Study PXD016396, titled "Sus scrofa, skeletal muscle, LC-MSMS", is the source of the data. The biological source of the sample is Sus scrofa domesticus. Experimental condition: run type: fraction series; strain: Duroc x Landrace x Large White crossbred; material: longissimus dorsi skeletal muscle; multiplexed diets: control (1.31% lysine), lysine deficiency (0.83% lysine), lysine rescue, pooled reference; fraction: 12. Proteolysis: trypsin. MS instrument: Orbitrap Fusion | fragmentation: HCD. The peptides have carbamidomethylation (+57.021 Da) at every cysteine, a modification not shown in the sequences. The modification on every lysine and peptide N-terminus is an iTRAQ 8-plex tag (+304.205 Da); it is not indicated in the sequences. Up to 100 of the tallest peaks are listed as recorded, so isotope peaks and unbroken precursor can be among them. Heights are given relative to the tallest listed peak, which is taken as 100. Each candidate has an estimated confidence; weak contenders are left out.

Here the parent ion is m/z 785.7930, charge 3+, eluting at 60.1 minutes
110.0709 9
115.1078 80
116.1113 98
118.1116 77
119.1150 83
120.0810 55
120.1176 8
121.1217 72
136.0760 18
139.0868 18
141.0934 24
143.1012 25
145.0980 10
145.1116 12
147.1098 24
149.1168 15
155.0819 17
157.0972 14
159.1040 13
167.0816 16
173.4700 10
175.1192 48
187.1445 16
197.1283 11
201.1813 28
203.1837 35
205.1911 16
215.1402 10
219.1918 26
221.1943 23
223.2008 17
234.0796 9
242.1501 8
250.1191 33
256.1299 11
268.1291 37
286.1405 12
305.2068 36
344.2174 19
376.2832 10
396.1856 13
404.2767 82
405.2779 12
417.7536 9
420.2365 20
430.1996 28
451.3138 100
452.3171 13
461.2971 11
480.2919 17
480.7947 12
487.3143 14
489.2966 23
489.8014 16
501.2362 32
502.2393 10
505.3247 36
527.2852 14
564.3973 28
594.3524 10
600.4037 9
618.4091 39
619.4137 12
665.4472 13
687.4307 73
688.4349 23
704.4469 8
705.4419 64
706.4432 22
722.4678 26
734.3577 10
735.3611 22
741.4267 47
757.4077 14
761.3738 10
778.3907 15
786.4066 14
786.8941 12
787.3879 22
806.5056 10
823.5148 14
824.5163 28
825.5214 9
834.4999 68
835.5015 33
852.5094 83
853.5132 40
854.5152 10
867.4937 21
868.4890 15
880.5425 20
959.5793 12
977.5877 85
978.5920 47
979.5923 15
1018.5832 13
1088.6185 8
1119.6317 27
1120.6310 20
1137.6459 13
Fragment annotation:
m/z 451.3138: y1
m/z 564.3973: y2
m/z 665.4472: y3
m/z 722.4678: y4
m/z 823.5148: y5
m/z 880.5425: y6
m/z 977.5877: y7
m/z 489.2966: y7(2+)
m/z 404.2767: b1
m/z 505.3247: b2
m/z 618.4091: b3
m/z 705.4419: b4
m/z 852.5094: b5
m/z 1137.6459: b8
m/z 959.5793: y7-18
m/z 480.2919: y7-18(2+)
m/z 1088.6185: y8-17
m/z 487.3143: b2-18
m/z 600.4037: b3-18
m/z 687.4307: b4-18
m/z 834.4999: b5-18
m/z 1018.5832: b7-18
m/z 1119.6317: b8-18
m/z 376.2832: a1
m/z 824.5163: a5
m/z 155.0819: int PG
m/z 242.1501: int LQ
m/z 256.1299: int PGT
m/z 268.1291: int PST-18
m/z 286.1405: int PST
m/z 115.1078: tag reporter
m/z 116.1113: tag reporter
m/z 118.1116: tag reporter
m/z 119.1150: tag reporter
m/z 120.1176: tag reporter
m/z 121.1217: tag reporter
m/z 405.2779: b1 iso1
m/z 452.3171: y1 iso1
m/z 480.7947: y7-18(2+) iso1
m/z 489.8014: y7(2+) iso1
m/z 619.4137: b3 iso1
m/z 688.4349: b4-18 iso1
m/z 706.4432: b4 iso1
m/z 825.5214: a5 iso1
m/z 835.5015: b5-18 iso1
m/z 853.5132: b5 iso1
m/z 854.5152: b5 iso2
m/z 978.5920: y7 iso1
m/z 979.5923: y7 iso2
m/z 1120.6310: b8-18 iso1
Call: VTLSFPSTLQPGTGTLK [0.99]
Calculated mass: 2354.3671 Da; Matched intensity: 64%; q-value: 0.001; Stretches of unproven order: P6-T8, L9-Q10